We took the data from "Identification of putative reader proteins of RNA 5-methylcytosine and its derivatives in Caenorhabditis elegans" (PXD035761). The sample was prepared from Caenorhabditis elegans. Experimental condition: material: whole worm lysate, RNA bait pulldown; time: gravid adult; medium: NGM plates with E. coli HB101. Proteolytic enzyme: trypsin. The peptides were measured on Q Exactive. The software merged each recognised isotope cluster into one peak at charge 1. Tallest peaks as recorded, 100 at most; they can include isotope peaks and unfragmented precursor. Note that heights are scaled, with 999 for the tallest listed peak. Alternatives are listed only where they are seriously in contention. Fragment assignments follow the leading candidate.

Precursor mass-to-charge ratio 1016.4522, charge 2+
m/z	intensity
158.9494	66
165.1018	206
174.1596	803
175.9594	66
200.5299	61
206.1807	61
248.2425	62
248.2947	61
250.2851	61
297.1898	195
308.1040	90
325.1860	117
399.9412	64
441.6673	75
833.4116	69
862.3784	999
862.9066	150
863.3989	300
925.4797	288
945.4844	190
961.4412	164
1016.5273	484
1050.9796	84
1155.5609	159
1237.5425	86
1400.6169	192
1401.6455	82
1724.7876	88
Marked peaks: 308.1040 = b2 | 325.1860 = internal-PAGV | 862.3784 = y8 | 862.9066 = y16^2 | 961.4412 = y9 | 1237.5425 = y11 | 1400.6169 = y12 | 1724.7876 = y16
Best candidate: FC(+57.02)PAGVYEFVPSEADESK, 90%
Mods: carbamidomethylation on C2 | Mass error: -1.6 ppm | Cleavages seen: 5 of 17 | Species: Caenorhabditis elegans | Residues the ladder does not order: F1-C2, P3-V6, E8-F9, P11-K18